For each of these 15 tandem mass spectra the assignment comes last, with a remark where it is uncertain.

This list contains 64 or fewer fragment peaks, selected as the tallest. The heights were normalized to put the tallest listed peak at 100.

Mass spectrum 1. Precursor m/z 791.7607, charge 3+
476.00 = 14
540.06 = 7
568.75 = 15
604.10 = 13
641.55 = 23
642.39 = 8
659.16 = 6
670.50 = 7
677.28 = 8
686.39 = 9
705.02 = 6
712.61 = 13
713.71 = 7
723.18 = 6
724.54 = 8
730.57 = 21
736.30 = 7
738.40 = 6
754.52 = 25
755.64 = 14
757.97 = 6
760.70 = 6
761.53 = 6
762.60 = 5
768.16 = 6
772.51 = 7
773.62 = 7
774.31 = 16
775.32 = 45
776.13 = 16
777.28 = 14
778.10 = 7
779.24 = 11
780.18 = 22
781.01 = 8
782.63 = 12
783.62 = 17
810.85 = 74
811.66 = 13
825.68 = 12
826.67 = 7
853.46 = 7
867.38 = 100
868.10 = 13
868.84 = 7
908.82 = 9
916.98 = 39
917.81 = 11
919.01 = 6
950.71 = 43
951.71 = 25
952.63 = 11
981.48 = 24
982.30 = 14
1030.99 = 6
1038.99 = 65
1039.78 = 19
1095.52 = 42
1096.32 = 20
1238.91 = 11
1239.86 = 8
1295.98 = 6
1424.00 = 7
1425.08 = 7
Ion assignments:
y8: 782.63
y9 +A: 853.46
y10 +P: 950.71
y10^2+: 476.00
y11^2+ +K: 540.06
y12^2+ +G: 568.75
y13^2+ +A: 604.10
y16^2+ +NDL: 775.32
y17^2+ +A: 810.85
y18^2+ +I: 867.38
y19^2+ +V: 916.98
y20^2+ +E: 981.48
y21^2+ +D: 1038.99
y22^2+ +L: 1095.52
y22^3+: 730.57
b6: 641.55
b7 +I: 754.52
b8 +A: 825.68
b12: 1238.91
b13 +G: 1295.98
b14 +K: 1424.00
b14^2+: 712.61
b6 isotope: 642.39
b7 isotope: 755.64
b8 isotope: 826.67
y10 isotope: 951.71
b12 isotope: 1239.86
b14 isotope: 1425.08
Possible identities: {"ALLDEVIANDLAGKPATATTGGFK": "99%"}
Precursor error: +0.6 ppm

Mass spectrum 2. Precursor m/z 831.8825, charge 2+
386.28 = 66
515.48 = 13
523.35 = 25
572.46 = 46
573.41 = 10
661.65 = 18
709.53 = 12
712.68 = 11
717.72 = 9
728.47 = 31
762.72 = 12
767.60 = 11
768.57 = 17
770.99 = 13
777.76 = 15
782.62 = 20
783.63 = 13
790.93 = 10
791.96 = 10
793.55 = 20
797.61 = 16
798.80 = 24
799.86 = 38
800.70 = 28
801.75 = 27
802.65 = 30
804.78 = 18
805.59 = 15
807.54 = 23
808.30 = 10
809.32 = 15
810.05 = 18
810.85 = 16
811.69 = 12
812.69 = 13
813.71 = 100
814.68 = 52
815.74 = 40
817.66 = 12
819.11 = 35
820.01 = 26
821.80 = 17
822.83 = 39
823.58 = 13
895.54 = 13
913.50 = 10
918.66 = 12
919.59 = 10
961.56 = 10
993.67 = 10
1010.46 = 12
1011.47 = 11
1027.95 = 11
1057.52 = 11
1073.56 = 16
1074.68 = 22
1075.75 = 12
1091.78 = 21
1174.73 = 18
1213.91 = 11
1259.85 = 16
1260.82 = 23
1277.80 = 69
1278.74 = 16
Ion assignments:
y4: 386.28
y5 +E: 515.48
y6 +G: 572.46
y8 +GV: 728.47
y9 +A: 799.86
y10 +N: 913.50
y12 +M[+15.9949]N: 1174.73
y13^2+ +M[+15.9949]: 661.65
b10: 1091.78
b12 +GE: 1277.80
b10-18: 1073.56
b10-17: 1074.68
prec-18^2+: 822.83
y6 isotope: 573.41
b10-17 isotope: 1075.75
b12 isotope: 1278.74
Possible identities: {"LDIM[+15.9949]M[+15.9949]NNAGVGEPGGR": "99%"}
Precursor error: +0.2 ppm

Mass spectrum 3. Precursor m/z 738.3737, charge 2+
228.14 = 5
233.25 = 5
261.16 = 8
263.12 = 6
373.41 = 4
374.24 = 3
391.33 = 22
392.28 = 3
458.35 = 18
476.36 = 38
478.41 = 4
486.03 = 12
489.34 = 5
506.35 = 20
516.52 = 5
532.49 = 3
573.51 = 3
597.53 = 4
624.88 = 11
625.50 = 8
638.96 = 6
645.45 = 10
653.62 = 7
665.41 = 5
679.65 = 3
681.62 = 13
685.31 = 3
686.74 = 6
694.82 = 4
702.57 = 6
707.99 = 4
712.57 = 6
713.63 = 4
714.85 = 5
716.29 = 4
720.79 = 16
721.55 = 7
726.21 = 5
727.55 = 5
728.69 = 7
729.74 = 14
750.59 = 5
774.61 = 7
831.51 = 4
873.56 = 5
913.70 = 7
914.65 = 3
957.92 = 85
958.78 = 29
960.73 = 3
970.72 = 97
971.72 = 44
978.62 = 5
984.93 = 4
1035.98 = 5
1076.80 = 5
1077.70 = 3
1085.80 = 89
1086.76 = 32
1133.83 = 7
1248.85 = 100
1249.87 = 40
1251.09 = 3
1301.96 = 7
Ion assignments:
y4: 516.52
y5 +E: 645.45
y6 +E: 774.61
y7 +V: 873.56
y8 +P: 970.72
y8^2+: 486.03
y9 +D: 1085.80
y10 +Y: 1248.85
y10^2+: 624.88
y11^2+ +L: 681.62
b2 +NL: 228.14
b3 +Y: 391.33
b4 +D: 506.35
b6 +PV: 702.57
b7 +E: 831.51
b8 +E: 960.73
b11 +ELV: 1301.96
b3-18: 373.41
b4-17: 489.34
a4: 478.41
prec-18^2+: 729.74
b3 isotope: 392.28
y8 isotope: 971.72
y9 isotope: 1086.76
y10 isotope: 1249.87
Possible identities: {"NLYDPVEEELVR": "99%"}
Precursor error: +1.7 ppm

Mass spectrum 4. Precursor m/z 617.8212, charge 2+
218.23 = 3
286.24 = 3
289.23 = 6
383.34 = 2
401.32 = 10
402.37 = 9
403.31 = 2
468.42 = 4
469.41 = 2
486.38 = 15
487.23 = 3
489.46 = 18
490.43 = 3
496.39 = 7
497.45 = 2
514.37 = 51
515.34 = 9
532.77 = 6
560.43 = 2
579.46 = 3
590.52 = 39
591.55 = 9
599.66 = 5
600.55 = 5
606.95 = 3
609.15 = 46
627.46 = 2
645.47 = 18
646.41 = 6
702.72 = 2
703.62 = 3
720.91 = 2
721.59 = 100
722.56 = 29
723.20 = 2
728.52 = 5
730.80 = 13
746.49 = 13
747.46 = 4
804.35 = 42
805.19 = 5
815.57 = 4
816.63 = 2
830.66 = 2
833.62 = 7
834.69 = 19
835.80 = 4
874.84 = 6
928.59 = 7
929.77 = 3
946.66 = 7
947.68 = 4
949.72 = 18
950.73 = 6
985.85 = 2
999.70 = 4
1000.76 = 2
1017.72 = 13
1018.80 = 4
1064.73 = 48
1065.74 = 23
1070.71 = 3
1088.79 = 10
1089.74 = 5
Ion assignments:
y2 +AK: 218.23
y3 +A: 289.23
y5 +SL: 489.46
y6 +T: 590.52
y7 +M: 721.59
y8 +I: 834.69
y9 +D: 949.72
y10 +D: 1064.73
b3 +GID: 286.24
b4 +D: 401.32
b5 +I: 514.37
b6 +M: 645.47
b7 +T: 746.49
b8 +S: 833.62
b9 +L: 946.66
b10 +A: 1017.72
b11 +A: 1088.79
y7-18: 703.62
b4-18: 383.34
b5-18: 496.39
b6-18: 627.46
b7-18: 728.52
b8-18: 815.57
b9-18: 928.59
b10-18: 999.70
b11-18: 1070.71
a5: 486.38
prec-18^2+: 609.15
y5 isotope: 490.43
b5 isotope: 515.34
y6 isotope: 591.55
b6 isotope: 646.41
y7 isotope: 722.56
b7 isotope: 747.46
y8 isotope: 835.80
b9-18 isotope: 929.77
b9 isotope: 947.68
y9 isotope: 950.73
b10-18 isotope: 1000.76
b10 isotope: 1018.80
y10 isotope: 1065.74
b11 isotope: 1089.74
Possible identities: {"GIDDIMTSLAAK": "99%"}
Precursor error: +0.3 ppm

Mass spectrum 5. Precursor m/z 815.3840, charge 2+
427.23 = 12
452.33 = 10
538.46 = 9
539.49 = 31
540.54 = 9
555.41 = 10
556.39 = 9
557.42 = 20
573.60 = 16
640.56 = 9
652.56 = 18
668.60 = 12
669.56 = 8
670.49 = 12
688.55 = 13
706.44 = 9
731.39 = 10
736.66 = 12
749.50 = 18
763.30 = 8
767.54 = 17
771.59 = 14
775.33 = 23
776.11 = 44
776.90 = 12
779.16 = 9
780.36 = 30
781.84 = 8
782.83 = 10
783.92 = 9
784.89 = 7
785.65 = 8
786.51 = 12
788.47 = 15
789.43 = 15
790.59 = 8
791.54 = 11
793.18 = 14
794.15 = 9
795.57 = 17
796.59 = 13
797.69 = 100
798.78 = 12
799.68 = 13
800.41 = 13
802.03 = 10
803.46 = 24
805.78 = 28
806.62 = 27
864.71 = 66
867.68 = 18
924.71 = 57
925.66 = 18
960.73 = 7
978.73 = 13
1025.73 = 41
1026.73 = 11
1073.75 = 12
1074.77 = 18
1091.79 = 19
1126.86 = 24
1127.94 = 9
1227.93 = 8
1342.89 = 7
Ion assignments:
y4: 452.33
y5 +S: 539.49
y6 +I: 652.56
y8 +SQ: 867.68
y9 +G: 924.71
y10 +T: 1025.73
y11 +T: 1126.86
y12 +T: 1227.93
y13 +D: 1342.89
y14^2+ +E: 736.66
y15^2+ +S: 780.36
b7: 706.44
b10 +GSQ: 978.73
b11 +I: 1091.79
b7-18: 688.55
b10-18: 960.73
b11-18: 1073.75
y5 isotope: 540.54
y9 isotope: 925.66
y10 isotope: 1026.73
y11 isotope: 1127.94
Possible identities: {"ASEDTTTGSQISSFAK": "99%"}
Precursor error: +0.3 ppm

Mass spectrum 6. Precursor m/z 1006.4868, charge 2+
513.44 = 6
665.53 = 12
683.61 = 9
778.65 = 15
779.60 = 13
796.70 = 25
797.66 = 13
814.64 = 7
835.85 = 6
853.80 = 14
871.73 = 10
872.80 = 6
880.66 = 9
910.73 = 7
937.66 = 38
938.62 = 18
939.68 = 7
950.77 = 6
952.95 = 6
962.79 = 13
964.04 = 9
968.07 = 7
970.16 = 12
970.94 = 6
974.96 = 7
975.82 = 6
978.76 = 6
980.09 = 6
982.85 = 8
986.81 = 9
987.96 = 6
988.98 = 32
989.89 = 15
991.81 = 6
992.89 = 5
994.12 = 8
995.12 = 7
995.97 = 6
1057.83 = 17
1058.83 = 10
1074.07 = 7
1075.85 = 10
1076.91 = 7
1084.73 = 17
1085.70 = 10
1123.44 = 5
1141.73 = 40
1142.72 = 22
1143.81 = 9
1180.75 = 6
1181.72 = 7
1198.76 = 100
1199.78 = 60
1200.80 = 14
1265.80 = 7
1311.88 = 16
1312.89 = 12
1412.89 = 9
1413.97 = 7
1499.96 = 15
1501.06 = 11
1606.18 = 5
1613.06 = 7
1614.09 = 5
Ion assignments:
y5: 665.53
y6 +N: 779.60
y7 +T: 880.66
y8 +G: 937.66
y9 +F: 1084.73
y10 +G: 1141.73
y11 +G: 1198.76
y12 +I: 1311.88
y13 +T: 1412.89
y14 +S: 1499.96
y15 +I: 1613.06
b6: 513.44
b9 +STI: 814.64
b10 +G: 871.73
b12 +GF: 1075.85
y11-18: 1180.75
y11-17: 1181.72
b8-18: 683.61
b9-18: 796.70
b10-18: 853.80
b11-18: 910.73
b12-18: 1057.83
b9-18 isotope: 797.66
b10 isotope: 872.80
y8 isotope: 938.62
b12-18 isotope: 1058.83
b12 isotope: 1076.91
y9 isotope: 1085.70
y10 isotope: 1142.72
y11 isotope: 1199.78
y12 isotope: 1312.89
y13 isotope: 1413.97
y14 isotope: 1501.06
y15 isotope: 1614.09
Possible identities: {"GATAVISTIGGFGTNEEMEK": "99%"}
Precursor error: +1.1 ppm

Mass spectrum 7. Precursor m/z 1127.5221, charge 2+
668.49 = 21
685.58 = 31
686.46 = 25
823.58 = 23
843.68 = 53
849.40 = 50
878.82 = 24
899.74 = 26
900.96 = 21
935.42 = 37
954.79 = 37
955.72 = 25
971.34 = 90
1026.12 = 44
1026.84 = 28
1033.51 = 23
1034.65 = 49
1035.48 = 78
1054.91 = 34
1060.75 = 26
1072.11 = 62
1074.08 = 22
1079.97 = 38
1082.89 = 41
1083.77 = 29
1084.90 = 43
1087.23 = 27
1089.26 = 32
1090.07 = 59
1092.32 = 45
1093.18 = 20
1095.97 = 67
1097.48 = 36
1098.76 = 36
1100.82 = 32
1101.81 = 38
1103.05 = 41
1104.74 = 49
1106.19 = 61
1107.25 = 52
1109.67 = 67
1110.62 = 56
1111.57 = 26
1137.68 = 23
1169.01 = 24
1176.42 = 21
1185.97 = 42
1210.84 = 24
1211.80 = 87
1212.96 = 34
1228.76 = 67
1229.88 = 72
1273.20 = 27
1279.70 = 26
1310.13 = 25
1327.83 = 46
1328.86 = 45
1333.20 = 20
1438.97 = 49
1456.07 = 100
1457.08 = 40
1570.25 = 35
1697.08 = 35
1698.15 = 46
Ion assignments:
y7: 685.58
y9 +SA: 843.68
y11 +EQ: 1100.82
y12 +Q: 1228.76
y13 +V: 1327.83
y14 +Q: 1456.07
y17 +GAI: 1697.08
y17^2+: 849.40
y19^2+ +GD: 935.42
y22^2+ +GAA: 1034.65
y23^2+ +D: 1092.32
b12: 1026.84
y12-18: 1210.84
b13-17: 1137.68
a11: 899.74
b9-18 or y7-17: 668.49
y13 isotope: 1328.86
y14 isotope: 1457.08
Possible identities: {"ADGAAGDGAIQVQEQSAGSGEHAK": "99%"}
Precursor error: +1.7 ppm

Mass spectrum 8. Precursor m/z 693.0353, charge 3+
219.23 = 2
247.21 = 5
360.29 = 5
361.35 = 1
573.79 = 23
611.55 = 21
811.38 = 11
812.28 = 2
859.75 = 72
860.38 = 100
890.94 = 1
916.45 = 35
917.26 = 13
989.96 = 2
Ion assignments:
y14^2+: 811.38
y15^2+ +P: 859.75
y15^3+: 573.79
y16^2+ +L: 916.45
b2 +VF: 247.21
b3 +L: 360.29
a2: 219.23
b3 isotope: 361.35
Possible identities: {"VFLPPAPGTEDWLWHLAK": "60%"}

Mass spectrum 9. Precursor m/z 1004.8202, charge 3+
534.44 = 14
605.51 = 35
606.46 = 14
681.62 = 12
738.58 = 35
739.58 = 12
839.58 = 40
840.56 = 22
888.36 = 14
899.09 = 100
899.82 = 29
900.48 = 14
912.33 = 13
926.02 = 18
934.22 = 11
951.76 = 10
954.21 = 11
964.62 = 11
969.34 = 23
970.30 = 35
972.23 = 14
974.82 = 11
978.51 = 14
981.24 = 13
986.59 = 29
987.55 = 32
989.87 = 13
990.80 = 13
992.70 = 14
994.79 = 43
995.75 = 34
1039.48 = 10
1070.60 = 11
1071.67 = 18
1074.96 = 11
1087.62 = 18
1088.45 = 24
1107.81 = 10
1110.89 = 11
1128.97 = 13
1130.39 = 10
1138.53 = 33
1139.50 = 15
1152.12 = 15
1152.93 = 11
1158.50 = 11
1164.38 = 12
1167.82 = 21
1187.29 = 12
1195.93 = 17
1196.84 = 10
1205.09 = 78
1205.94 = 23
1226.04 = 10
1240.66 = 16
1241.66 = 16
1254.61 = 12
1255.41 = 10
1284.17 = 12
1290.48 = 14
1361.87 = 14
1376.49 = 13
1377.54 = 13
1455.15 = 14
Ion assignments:
y5: 534.44
y6 +F: 681.62
y7 +G: 738.58
y8 +T: 839.58
y11 +DGV: 1110.89
y12 +G: 1167.82
y27^2+: 1376.49
b5: 605.51
b13: 1361.87
b22^2+: 1138.53
b5 isotope: 606.46
y7 isotope: 739.58
y8 isotope: 840.56
Possible identities: {"NFPFVPGLEGM[+15.9949]GVIEELGDGVTGFSSGQR": "90%"}
Precursor error: +1.8 ppm

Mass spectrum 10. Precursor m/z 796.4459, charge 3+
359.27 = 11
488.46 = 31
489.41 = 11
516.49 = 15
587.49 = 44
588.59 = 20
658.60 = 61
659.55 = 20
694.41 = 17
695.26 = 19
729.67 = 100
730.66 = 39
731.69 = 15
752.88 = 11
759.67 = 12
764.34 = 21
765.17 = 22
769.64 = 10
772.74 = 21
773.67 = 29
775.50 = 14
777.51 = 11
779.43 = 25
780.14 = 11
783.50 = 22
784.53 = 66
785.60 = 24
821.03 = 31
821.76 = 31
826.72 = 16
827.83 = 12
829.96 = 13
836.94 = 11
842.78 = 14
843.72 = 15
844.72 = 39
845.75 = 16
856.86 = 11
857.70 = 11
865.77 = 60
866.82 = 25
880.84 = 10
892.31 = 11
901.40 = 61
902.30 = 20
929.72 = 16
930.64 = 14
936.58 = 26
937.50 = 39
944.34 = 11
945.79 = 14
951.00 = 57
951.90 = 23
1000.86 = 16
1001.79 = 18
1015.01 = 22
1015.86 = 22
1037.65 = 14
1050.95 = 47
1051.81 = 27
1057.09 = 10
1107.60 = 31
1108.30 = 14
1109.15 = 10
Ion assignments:
y4: 488.46
y5 +V: 587.49
y6 +A: 658.60
y7 +A: 729.67
y8 +L: 842.78
y9 +S: 929.72
y10 +A: 1000.86
y15^2+: 772.74
y16^2+ +Q: 836.94
b5: 516.49
b8 +ISQ: 844.72
b15^2+: 773.67
b17^2+ +LA: 865.77
b18^2+ +A: 901.40
b19^2+ +V: 951.00
b21^2+ +EA: 1050.95
b22^2+ +L: 1107.60
b16-18^2+: 821.03
b18-18^2+: 892.31
y4 isotope: 489.41
y5 isotope: 588.59
y6 isotope: 659.55
y7 isotope: 730.66
b8 isotope: 845.75
Possible identities: {"LDSTVISQPAIYVASLAAVEALR": "99%"}
Precursor error: +2.1 ppm

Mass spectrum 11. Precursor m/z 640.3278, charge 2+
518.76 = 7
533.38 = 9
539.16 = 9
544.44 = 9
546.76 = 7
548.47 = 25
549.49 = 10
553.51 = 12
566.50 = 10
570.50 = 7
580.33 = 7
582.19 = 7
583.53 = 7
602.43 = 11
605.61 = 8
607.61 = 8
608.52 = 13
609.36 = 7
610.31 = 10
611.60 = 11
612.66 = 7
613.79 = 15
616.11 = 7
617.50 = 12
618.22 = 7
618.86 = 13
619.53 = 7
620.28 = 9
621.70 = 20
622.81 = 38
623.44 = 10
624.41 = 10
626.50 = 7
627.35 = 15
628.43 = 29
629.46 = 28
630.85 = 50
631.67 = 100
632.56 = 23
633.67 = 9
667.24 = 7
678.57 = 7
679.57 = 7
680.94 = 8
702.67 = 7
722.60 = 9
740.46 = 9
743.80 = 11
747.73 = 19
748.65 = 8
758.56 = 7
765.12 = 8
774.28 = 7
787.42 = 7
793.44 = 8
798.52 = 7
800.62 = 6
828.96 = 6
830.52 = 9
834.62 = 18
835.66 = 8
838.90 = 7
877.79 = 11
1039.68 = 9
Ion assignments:
y6: 747.73
y7 +S: 834.62
y9^2+ +NM[+15.9949]: 548.47
b5: 533.38
prec-18^2+: 631.67
y6 isotope: 748.65
y7 isotope: 835.66
Possible identities: {"ALNM[+15.9949]SPTFLNR": "90%"}
Precursor error: +1.6 ppm

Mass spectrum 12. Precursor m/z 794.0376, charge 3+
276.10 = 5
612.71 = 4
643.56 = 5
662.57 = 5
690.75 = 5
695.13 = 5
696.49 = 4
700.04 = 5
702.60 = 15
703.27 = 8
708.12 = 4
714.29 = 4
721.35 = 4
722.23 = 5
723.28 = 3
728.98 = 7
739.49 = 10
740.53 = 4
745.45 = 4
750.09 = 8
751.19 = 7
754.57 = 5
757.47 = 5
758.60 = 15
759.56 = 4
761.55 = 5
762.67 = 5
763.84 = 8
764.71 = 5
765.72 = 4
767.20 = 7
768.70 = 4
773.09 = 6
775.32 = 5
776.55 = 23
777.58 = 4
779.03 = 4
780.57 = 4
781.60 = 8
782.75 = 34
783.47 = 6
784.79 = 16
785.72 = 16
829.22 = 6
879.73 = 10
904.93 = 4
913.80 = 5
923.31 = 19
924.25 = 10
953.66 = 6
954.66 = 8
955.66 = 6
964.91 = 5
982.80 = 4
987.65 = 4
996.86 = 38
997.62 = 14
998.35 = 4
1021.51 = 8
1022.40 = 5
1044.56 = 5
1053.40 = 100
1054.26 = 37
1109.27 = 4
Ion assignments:
y12^2+: 700.04
y15^2+ +TEE: 879.73
y16^2+ +S: 923.31
y17^2+ +M[+15.9949]: 996.86
y18^2+ +I: 1053.40
y18^3+: 702.60
b2 +FQ: 276.10
b19^3+: 750.09
Possible identities: {"FQIM[+15.9949]STEEIDEHLTAISERD": "99%"}
Precursor error: +0.4 ppm

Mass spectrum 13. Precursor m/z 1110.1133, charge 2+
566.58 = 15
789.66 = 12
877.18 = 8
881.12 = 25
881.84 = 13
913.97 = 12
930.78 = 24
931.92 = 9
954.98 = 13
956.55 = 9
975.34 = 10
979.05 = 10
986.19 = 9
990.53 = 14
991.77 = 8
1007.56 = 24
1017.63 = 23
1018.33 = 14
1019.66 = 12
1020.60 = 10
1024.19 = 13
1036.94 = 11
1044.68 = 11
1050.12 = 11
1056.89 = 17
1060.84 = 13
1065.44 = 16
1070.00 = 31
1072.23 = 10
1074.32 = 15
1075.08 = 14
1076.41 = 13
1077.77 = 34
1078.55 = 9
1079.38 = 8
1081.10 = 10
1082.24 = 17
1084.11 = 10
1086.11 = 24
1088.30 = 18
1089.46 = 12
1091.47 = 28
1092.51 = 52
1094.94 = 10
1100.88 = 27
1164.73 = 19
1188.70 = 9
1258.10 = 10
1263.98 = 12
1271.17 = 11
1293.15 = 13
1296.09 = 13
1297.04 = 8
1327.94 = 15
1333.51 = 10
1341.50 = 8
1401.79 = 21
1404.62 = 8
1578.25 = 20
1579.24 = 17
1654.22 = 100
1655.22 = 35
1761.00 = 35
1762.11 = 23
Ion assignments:
y10: 1100.88
y15: 1654.22
y16^2+ +V: 877.18
b6: 566.58
y15 isotope: 1655.22
Possible identities: {"ANPLAVPTNLQPGDSIVFPIR": "90%"}
Precursor error: +0.5 ppm

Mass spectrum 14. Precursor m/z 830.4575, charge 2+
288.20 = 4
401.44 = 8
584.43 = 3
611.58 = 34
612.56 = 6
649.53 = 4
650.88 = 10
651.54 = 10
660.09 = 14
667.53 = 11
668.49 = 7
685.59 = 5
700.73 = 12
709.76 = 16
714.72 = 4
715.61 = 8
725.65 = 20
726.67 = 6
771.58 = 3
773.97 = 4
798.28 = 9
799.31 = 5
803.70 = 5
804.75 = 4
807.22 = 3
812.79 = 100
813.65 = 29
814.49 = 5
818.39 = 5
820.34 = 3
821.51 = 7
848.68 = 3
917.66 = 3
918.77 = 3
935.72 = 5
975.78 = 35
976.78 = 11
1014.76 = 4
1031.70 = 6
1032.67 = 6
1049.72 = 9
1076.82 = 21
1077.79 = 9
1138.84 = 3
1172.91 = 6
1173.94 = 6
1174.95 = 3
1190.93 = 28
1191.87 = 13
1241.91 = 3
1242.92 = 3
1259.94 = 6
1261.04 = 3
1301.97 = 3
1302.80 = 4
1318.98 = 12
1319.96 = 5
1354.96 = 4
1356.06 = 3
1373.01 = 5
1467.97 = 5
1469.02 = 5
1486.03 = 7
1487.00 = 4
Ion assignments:
y3 +LIR: 401.44
y5 +PI: 611.58
y6 +N: 725.65
y7 +S: 812.79
y8 +Y: 975.78
y9 +T: 1076.82
y10 +N: 1190.93
y11 +Q: 1318.98
y11^2+: 660.09
y12^2+ +V: 709.76
b5: 584.43
b6 +T: 685.59
b7 +Y: 848.68
b8 +S: 935.72
b9 +N: 1049.72
b11 +PI: 1259.94
b12 +L: 1373.01
b13 +I: 1486.03
y10-18: 1172.91
y11-17: 1301.97
y12-18^2+: 700.73
b6-18: 667.53
b8-18: 917.66
b9-18: 1031.70
b9-17: 1032.67
b11-18: 1241.91
b11-17: 1242.92
b12-18: 1354.96
b13-18: 1467.97
b13-17: 1469.02
y5 isotope: 612.56
y6 isotope: 726.67
y7 isotope: 813.65
y8 isotope: 976.78
y9 isotope: 1077.79
y10 isotope: 1191.87
b11 isotope: 1261.04
y11 isotope: 1319.96
b12-18 isotope: 1356.06
b13 isotope: 1487.00
Possible identities: {"ELVQNTYSNPILIR": "99%"}
Precursor error: +0.8 ppm

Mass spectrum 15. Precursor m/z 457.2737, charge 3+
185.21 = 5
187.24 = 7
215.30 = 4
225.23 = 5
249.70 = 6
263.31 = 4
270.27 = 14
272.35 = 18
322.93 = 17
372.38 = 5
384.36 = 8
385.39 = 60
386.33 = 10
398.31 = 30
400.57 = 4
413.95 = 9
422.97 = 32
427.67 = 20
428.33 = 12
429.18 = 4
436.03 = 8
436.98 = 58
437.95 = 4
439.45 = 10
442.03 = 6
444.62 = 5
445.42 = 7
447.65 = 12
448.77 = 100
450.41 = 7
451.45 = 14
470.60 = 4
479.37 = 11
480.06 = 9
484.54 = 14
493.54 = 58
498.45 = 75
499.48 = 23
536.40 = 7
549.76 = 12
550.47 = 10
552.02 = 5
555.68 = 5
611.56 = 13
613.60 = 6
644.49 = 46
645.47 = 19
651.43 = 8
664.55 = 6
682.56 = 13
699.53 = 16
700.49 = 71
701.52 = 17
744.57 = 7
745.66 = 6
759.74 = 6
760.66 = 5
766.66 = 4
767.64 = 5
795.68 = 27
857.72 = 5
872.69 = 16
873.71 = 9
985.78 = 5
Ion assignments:
y2 +PR: 272.35
y3 +L: 385.39
y4 +L: 498.45
y5 +L: 611.56
b8: 872.69
b8^2+: 436.98
b9 +L: 985.78
b9^2+: 493.54
b10^2+ +L: 549.76
y7-18^2+: 398.31
b2-17: 225.23
b9-18^2+: 484.54
y3 isotope: 386.33
y4 isotope: 499.48
b8 isotope: 873.71
Possible identities: {"LKDLSDSLLLPR": "90%"}
Precursor error: +1.2 ppm

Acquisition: Derived from Selaginella moellendorffii. Co-fractionation mass spectrometry of a native protein extract from the spike moss Selaginella moellendorffii to discover conserved protein complexes. One extract from green tissue was separated by size exclusion chromatography and by a triple-column ion exchange series, and each fraction was analysed by LC-MS/MS. Proteolytic enzyme: trypsin. Acquisition instrument: Orbitrap Fusion Lumos. Low-resolution MS/MS; allow 0.5 m/z on fragment masses.